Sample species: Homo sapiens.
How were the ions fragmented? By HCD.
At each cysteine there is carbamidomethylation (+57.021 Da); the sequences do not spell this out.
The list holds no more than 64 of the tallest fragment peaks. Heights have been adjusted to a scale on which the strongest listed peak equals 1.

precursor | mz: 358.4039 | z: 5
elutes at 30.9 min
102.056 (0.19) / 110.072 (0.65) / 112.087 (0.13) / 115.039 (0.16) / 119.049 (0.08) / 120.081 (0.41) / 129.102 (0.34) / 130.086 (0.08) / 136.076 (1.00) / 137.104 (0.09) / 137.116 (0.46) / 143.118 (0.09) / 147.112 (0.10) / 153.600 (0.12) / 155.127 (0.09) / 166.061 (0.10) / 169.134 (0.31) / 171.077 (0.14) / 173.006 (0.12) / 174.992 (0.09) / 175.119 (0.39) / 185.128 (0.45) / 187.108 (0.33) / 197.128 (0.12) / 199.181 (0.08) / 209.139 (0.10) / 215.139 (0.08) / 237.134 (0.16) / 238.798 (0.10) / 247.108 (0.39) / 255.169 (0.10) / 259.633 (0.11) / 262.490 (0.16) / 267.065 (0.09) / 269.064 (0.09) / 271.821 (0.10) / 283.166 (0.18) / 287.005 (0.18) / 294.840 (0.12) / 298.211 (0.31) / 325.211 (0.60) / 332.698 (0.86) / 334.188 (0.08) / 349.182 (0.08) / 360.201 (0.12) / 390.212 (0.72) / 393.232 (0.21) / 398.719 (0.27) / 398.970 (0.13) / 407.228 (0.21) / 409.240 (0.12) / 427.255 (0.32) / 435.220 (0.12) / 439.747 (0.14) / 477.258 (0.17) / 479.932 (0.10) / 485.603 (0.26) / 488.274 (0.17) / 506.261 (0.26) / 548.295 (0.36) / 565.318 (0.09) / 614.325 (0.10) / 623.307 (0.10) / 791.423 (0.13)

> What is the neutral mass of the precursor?
1786.983 Da = 5 × (m/z − 1.00728).

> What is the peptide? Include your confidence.
PVHSHRVPVDVAYRR
Probability: 99%

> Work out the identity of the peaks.
175.119  y1
565.318  y4
283.166  y4 2+
332.698  y5 2+
390.212  y6 2+
439.747  y7 2+
488.274  y8 2+
485.603  y12 3+
197.128  b2
334.188  b3
238.798  b6 3+
407.228  b7 2+
271.821  b7 3+
477.258  y3-NH3
548.295  y4-NH3
349.182  b6-NH3 2+
398.719  b7-NH3 2+
169.134  a2
209.139  int VH-CO
237.134  int VH
110.072  imm. H
112.087  imm. R-NH3
136.076  imm. Y

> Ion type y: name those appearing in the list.
y1, y4, y5, y6, y7, y8 and y12.

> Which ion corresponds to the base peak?
The ion imm. Y gives the peak at m/z 136.076; it corresponds to the immonium ion of tyrosine.

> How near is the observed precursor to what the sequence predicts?
Calculation gives m/z 358.4013, hence an error of +7.1 ppm.